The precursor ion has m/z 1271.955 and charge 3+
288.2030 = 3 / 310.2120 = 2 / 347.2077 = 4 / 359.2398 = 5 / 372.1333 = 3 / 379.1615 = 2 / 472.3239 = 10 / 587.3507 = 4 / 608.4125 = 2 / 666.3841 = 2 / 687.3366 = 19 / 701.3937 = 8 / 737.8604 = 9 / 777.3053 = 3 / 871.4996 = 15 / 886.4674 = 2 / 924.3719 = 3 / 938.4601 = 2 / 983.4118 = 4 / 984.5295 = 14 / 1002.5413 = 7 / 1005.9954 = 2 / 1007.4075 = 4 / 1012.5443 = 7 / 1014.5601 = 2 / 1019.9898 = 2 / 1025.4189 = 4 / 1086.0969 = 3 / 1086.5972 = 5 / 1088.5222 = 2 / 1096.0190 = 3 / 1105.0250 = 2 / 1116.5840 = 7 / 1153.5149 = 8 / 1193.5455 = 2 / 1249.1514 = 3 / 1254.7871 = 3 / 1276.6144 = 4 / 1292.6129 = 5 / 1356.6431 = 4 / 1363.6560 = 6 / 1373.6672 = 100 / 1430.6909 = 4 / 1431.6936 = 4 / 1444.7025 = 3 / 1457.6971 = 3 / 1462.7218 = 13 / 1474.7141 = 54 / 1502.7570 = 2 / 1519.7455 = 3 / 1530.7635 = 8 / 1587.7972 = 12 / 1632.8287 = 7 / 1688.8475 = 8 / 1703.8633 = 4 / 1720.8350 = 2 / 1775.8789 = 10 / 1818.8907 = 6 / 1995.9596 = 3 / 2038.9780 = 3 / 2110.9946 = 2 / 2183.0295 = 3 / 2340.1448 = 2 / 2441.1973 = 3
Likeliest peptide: AVGFGDDDFTKPIVGIAN[Deamidated]GYSTITPC[Carbamidomethyl]NMGINDLALR (0.99)
Molecular formula: C167H261N43O55S2 | Theoretical neutral mass: 3812.8390 Da | Intensity explained: 83% | Cleavages seen: 25 of 35 | Species: Synechocystis sp. | Precursor neutral mass: 3812.843 Da | Order not fixed by the main ion series: A1-D8, P12-I13, G29-I30, L35-R36
Fragment matches:
288.2030 = 3 y2 / 310.2120 = 2 int. PIV / 347.2077 = 4 ? / 359.2398 = 5 y3 / 372.1333 = 3 int. PC[Carbamidomethyl]N / 379.1615 = 2 ? / 472.3239 = 10 y4 / 587.3507 = 4 y5 / 608.4125 = 2 ? / 666.3841 = 2 ? / 687.3366 = 19 y12++ / 701.3937 = 8 y6 / 737.8604 = 9 y13++ / 777.3053 = 3 b8 / 871.4996 = 15 y8 / 886.4674 = 2 ? / 924.3719 = 3 b9 / 938.4601 = 2 b19++ / 983.4118 = 4 ? / 984.5295 = 14 y9-H2O / 1002.5413 = 7 y9 / 1005.9954 = 2 ? / 1007.4075 = 4 b10-H2O / 1012.5443 = 7 ? / 1014.5601 = 2 ? / 1019.9898 = 2 b20++ / 1025.4189 = 4 b10 / 1086.0969 = 3 ? / 1086.5972 = 5 ? / 1088.5222 = 2 ? / 1096.0190 = 3 ? / 1105.0250 = 2 b22-H2O++ / 1116.5840 = 7 y10 / 1153.5149 = 8 b11 / 1193.5455 = 2 ? / 1249.1514 = 3 ? / 1254.7871 = 3 ? / 1276.6144 = 4 y11 / 1292.6129 = 5 ? / 1356.6431 = 4 y12-NH3 / 1363.6560 = 6 b13 / 1373.6672 = 100 y12 / 1430.6909 = 4 ? / 1431.6936 = 4 ? / 1444.7025 = 3 b14-H2O / 1457.6971 = 3 y13-NH3 / 1462.7218 = 13 b14 / 1474.7141 = 54 y13 / 1502.7570 = 2 ? / 1519.7455 = 3 b15 / 1530.7635 = 8 ? / 1587.7972 = 12 y14 / 1632.8287 = 7 b16 / 1688.8475 = 8 y15 / 1703.8633 = 4 b17 / 1720.8350 = 2 ? / 1775.8789 = 10 y16 / 1818.8907 = 6 b18 / 1995.9596 = 3 y18 / 2038.9780 = 3 b20 / 2110.9946 = 2 y19 / 2183.0295 = 3 ? / 2340.1448 = 2 b23 / 2441.1973 = 3 b24

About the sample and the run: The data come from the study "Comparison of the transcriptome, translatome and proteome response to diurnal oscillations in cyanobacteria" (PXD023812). The origin of the sample is Synechocystis sp. PCC 6803 substr. GT-I. Sample conditions: strain: PCC 6803 substrain GT-I; material: cells; medium: BG-11; setting: turbidostat photobioreactor, artificial day-night light regime, 7% CO2. The proteins were cleaved with trypsin. Spectra were acquired by HCD fragmentation; the instrument was Q Exactive HF.